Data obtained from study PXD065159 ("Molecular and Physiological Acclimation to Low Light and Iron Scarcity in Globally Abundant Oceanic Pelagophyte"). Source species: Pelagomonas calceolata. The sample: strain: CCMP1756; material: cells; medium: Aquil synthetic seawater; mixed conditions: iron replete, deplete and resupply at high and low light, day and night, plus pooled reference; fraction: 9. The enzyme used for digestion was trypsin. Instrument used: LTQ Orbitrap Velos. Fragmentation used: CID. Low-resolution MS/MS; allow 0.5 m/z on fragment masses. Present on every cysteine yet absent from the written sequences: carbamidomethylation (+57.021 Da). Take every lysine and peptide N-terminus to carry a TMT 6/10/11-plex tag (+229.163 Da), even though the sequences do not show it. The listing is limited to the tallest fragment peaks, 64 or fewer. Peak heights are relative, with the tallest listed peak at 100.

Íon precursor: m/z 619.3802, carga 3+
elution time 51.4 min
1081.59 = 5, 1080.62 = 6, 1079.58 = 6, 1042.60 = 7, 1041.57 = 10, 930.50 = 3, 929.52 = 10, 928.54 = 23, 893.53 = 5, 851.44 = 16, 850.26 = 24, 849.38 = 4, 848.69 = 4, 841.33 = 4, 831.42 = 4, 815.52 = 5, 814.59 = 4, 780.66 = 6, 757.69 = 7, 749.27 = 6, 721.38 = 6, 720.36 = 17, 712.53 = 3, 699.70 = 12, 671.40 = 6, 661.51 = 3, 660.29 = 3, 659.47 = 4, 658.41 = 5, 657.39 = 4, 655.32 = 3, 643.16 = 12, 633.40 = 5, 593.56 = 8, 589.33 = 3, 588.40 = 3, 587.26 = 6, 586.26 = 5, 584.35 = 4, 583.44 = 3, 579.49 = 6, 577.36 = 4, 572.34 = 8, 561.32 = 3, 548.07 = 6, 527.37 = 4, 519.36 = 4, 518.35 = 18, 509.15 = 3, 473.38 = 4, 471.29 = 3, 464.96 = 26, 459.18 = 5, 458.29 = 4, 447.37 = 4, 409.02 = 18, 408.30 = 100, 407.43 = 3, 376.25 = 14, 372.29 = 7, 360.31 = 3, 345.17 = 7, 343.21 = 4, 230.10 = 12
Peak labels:
- 230.10: y4²⁺
- 343.21: b1
- 360.31: y3
- 408.30: b3²⁺
- 459.18: y4
- 464.96: y8²⁺ or b4²⁺
- 572.34: y5
- 643.16: b7²⁺
- 671.40: y6
- 699.70: b8²⁺
- 815.52: b3
- 831.42: y7
- 928.54: y8 or b4
- 1041.57: y9
- 1042.60: y9 isotope
Match: IKDIPCVIVQGR
Estimated probability: 99%
Backbone bonds with an ion: 7 of 11
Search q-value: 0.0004
Source protein: Proline iminopeptidase (PECAL_2P16290, A0A8J2WZX0)
Residues: 310-321
Measured neutral mass: 1855.119 Da
Stretches of unproven order: K2-D3, I4-P5, Q10-R12